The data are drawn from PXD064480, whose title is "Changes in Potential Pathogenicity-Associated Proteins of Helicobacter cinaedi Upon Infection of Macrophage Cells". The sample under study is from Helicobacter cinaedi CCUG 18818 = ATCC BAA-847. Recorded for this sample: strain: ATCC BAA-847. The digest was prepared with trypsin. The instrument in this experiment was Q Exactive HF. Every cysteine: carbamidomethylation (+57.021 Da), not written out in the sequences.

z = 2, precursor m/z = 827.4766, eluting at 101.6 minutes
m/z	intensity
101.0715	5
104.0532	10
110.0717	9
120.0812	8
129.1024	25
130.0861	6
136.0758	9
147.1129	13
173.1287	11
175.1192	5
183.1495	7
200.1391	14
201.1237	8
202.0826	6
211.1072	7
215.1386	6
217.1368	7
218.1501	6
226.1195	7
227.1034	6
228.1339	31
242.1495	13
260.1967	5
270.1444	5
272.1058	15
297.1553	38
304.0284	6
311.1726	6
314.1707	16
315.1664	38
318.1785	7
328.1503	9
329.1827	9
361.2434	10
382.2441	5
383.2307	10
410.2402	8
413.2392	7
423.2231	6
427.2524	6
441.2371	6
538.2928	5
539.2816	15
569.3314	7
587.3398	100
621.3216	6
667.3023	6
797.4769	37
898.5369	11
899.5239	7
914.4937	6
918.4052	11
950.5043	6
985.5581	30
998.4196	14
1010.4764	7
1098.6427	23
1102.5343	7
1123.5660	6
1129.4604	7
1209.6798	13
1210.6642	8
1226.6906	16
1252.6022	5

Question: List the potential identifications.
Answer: LNSIQLSTPIPETIK [99%]

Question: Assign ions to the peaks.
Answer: 147.1129 y1 +K | 260.1967 y2 +I | 361.2434 y3 +T | 587.3398 y5 +PE | 797.4769 y7 +PI | 985.5581 y9 +ST | 1098.6427 y10 +L | 1226.6906 y11 +Q | 228.1339 b2 +LN | 315.1664 b3 +S | 129.1024 y1-H2O | 130.0861 y1-NH3 | 569.3314 y5-H2O | 1209.6798 y11-NH3 | 211.1072 b2-NH3 | 297.1553 b3-H2O | 410.2402 b4-H2O | 538.2928 b5-H2O | 539.2816 b5-NH3 | 200.1391 a2 | 173.1287 internal-SI-CO | 201.1237 internal-SI | 202.0826 internal-NS | 215.1386 internal-TI | 227.1034 internal-PE | 242.1495 internal-IQ | 311.1726 internal-SIQ-H2O | 328.1503 internal-PET | 329.1827 internal-SIQ | 441.2371 internal-IPET | 101.0715 imm(Q)